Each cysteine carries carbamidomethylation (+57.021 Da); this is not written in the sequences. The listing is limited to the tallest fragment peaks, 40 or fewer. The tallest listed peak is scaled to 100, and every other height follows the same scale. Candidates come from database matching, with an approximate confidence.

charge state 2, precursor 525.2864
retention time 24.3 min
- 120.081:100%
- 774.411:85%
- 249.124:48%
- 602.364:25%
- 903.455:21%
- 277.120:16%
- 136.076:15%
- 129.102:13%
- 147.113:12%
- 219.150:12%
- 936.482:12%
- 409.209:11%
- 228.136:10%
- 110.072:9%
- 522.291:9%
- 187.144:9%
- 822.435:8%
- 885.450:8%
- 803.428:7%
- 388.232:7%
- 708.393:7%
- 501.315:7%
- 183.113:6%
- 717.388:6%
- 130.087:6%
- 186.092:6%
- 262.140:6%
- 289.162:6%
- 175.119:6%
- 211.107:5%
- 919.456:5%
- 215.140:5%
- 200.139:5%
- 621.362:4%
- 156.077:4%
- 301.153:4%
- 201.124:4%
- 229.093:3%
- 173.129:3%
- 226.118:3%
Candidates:
1. INNSVIFDK: 0.99
Modifications: none
Calculated monoisotopic mass: 1048.5553 Da
Error: +2.8 ppm
Bonds covered: 8 of 8
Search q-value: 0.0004
Precursor neutral mass: 1048.558 Da
Assignments:
  147.113 y1
  262.140 y2
  409.209 y3
  522.291 y4
  621.362 y5
  708.393 y6
  822.435 y7
  936.482 y8
  228.136 b2
  903.455 b8
  129.102 y1-H2O
  130.087 y1-NH3
  919.456 y8-NH3
  211.107 b2-NH3
  885.450 b8-H2O
  200.139 a2
  229.093 int NN
  301.153 int NSV
  120.081 imm(F)
Likely also present: FEGDTLVNR (2+, m/z 525.77): y1 175.119, b2 277.120, y2 289.162, y3 388.232, y4 501.315, y5 602.364, y6 717.388, y7 774.411

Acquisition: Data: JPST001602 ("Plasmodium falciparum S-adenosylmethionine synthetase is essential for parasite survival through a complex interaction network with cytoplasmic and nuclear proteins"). Sample conditions: organism: Plasmodium falciparum; strain: NF54; extract: streptavidin pull-down of biotinylated proteins; method: nanoLC-MS/MS Orbitrap Exploris 480 DDA positive mode. Proteins were proteolysed with trypsin. Note that fragmentation was by HCD.